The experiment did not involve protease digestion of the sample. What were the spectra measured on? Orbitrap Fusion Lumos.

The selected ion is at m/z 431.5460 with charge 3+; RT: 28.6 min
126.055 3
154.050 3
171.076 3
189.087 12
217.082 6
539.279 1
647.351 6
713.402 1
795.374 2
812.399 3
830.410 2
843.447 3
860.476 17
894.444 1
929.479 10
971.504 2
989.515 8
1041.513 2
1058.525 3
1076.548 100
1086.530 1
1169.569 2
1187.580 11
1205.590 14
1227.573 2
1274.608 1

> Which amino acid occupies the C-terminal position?
F (phenylalanine).

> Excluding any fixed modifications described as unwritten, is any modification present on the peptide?
No reportable modification.

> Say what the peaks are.
647.351: y5 | 860.476: y7 +GR | 989.515: y8 +E | 1076.548: y9 +S | 1205.590: y10 +E | 217.082: b2 +SE | 843.447: y7-NH3 | 971.504: y8-H2O | 1187.580: y10-H2O | 189.087: a2

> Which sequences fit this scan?
SESEGRPERVF (confidence 0.99)